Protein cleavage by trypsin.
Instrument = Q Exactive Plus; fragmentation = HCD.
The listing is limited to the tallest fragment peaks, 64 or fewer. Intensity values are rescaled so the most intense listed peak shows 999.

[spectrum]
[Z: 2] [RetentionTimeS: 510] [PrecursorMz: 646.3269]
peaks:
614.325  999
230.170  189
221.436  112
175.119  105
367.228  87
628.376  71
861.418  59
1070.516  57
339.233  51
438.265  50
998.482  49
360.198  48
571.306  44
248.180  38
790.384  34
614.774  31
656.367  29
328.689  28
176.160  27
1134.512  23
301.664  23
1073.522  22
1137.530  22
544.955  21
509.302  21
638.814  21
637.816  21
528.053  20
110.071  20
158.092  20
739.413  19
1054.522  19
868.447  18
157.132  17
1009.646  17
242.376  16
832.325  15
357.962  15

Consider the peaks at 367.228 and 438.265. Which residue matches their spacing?
The match is alanine (A): gap 71.037, residue mass 71.037.

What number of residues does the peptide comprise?
Peptide length = 9 residues.

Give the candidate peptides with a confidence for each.
(tmt)-HAAFM(ox)EANR, 0.99

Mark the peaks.
110.07 is imm H, 158.09 is y1-NH3, 175.12 is y1, 230.17 is whole tag, 328.69 is b4²⁺, 339.23 is a1, 360.20 is y3, 367.23 is b1, 438.27 is b2, 509.30 is b3, 614.33 is prec-CH4SO²⁺, 628.38 is a4, 637.82 is prec-NH3²⁺, 656.37 is b4, 790.38 is y7-CH4SO, 861.42 is y8-CH4SO, 868.45 is b6-CH4SO

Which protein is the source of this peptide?
histidine kinase (E8L03_14565, A0ABX6NKB1), residues 561 to 569 (other genes whose proteins hold it: 1).

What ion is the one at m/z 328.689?
Ion: b4²⁺. m/z: 328.689. Corresponds to the first 4 residues (HAAF), charge 2+.

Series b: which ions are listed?
b1, b2, b3 and b4.

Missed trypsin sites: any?
It has none.